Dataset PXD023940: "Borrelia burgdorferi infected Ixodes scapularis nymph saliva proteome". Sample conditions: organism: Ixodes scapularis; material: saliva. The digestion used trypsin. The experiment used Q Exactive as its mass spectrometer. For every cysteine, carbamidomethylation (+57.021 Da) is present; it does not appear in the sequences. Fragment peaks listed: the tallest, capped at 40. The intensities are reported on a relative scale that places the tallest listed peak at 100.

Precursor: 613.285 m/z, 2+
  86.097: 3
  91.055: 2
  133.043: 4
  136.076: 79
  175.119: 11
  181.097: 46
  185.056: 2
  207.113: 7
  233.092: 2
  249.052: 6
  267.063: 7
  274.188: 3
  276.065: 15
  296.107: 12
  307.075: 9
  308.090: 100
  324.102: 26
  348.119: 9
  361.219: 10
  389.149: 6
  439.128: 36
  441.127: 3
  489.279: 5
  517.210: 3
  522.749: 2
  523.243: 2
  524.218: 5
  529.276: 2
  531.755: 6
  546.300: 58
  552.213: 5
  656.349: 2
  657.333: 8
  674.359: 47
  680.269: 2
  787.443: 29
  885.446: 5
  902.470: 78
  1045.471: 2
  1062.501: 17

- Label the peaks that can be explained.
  [(175.119, "y1 +R"), (274.188, "y2 +V"), (361.219, "y3 +S"), (489.279, "y4 +Q"), (546.300, "y5 +G"), (674.359, "y6 +Q"), (787.443, "y7 +L"), (902.470, "y8 +D"), (1062.501, "y9 +C"), (531.755, "y9++"), (324.102, "b2 +YC"), (439.128, "b3 +D"), (552.213, "b4 +L"), (680.269, "b5 +Q"), (529.276, "y5-NH3"), (656.349, "y6-H2O"), (657.333, "y6-NH3"), (885.446, "y8-NH3"), (1045.471, "y9-NH3"), (522.749, "y9-H2O++"), (523.243, "y9-NH3++"), (296.107, "a2"), (524.218, "a4"), (276.065, "int. CD"), (389.149, "int. CDL"), (517.210, "int. CDLQ"), (86.097, "immonium L/I"), (133.043, "immonium C(cam)"), (136.076, "immonium Y")]

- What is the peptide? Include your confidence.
  1. YCDLQGQSVR [99%]

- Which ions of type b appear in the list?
  b2, b3, b4 and b5.

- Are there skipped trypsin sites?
  Count: 0.

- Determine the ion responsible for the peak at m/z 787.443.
  You are looking at y7 at m/z 787.443, which corresponds to the last 7 residues (LQGQSVR), charge 1+.

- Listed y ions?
  y1, y2, y3, y4, y5, y6, y7, y8 and y9.